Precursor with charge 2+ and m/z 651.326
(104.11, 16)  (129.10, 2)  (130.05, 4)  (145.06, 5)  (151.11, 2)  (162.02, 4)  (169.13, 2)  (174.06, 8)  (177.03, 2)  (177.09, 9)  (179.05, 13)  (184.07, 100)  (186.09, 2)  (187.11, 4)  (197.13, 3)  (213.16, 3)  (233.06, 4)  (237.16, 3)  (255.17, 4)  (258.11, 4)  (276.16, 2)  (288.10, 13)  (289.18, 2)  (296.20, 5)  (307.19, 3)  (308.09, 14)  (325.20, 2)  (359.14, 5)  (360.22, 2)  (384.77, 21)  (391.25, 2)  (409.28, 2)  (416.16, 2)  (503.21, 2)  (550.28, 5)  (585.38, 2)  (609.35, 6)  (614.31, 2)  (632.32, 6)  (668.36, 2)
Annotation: y2 +SA 177.09 | y3 +V 276.16 | b1 +[+42.0106]-M 174.06 | b2 +N 288.10 | b3 +A 359.14 | b4 +G 416.16
Suggested sequence: [+42.0106]-MNAGSDPVVIVSA
Confidence in the match: strong, 90%
Mods: acetylation on the N-terminus
Monoisotopic mass: 1300.6333 Da
Backbone bonds with an ion: 6 of 12
Protein: Acetyl-CoA acetyltransferase, cytosolic (Acat2, Q8CAY6)
Position in protein: 1-13
Protein's organism: Mus musculus
Measured neutral mass: 1300.637 Da

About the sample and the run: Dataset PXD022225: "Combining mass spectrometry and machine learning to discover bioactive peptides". Organism(s): Mus musculus. Conditions of this sample: material: liver; strain: C57BL/KS; genotype: Lepr db/+; health: lean control; time: age 15 weeks. Was there a digestion step? No, the peptides were measured without protease treatment. MS2 fragmentation method: HCD.